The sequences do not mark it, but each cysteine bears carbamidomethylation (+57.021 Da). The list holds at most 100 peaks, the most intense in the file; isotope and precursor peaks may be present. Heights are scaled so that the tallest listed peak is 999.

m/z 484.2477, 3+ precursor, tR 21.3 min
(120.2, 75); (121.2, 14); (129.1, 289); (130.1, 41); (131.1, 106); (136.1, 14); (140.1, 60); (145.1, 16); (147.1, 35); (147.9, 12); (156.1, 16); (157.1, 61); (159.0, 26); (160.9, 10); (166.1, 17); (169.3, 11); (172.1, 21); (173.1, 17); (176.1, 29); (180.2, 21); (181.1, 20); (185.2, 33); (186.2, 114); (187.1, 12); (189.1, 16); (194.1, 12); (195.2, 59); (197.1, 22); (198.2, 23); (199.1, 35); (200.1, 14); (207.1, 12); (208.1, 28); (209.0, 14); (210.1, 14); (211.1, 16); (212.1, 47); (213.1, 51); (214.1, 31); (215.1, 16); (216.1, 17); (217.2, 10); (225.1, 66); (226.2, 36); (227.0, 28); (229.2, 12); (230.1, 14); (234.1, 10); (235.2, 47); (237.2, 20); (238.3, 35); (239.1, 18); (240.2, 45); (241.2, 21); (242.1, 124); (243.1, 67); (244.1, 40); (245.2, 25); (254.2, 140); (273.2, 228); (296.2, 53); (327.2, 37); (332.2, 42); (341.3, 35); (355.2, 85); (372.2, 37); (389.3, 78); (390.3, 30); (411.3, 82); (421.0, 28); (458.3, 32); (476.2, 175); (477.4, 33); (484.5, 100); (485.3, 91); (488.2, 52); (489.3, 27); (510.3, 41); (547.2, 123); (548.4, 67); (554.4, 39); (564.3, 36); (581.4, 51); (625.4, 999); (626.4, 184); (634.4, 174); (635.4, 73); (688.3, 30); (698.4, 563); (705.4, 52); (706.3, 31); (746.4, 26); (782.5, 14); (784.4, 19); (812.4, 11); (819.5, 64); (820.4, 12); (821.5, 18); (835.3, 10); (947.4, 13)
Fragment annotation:
mz,ion
147.1,y_1 +K
332.2,y_3 +GK
389.3,y_4 +G
476.2,y_5 +S
547.2,y_6 +A
634.4,y_7 +S
705.4,y_8 +A
819.5,y_9 +N
242.1,b_2 +IQ
746.4,b_6
129.1,y_1-H2O
458.3,y_5-H2O
225.1,b_2-NH3
477.4,y_5 isotope
635.4,y_7 isotope
706.3,y_8 isotope
820.4,y_9 isotope
Peptide matches:
  IQQDFNASASGGKK (prob. 99%)
PTMs: none | Chemical formula: C61H99N19O22 | Mass error: +0.0 ppm | Share of listed intensity explained: 23% | Backbone bonds with an ion: 9 of 13 | Protein match: Catalase-peroxidase 2 (katG2, A0QXX7) | Residues: 531-544 | Organism: Mycolicibacterium smegmatis | Observed mass: 1449.721 Da | Residues whose order the peaks leave open: I1-Q2, Q3-F5, G12-K13

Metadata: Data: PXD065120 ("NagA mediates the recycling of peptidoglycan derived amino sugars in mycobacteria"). The sample under study is from Mycolicibacterium smegmatis. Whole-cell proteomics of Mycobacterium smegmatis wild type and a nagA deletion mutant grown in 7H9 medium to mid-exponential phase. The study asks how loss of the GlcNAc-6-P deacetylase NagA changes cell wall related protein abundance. Recorded for this sample: material: whole cells; medium: Middlebrook 7H9; time: mid-exponential phase (OD600 0.8); genotype: nagA deletion mutant. The digest was prepared with trypsin. Which instrument? Orbitrap Fusion. Fragment masses are of low resolution, good to about 0.5 m/z.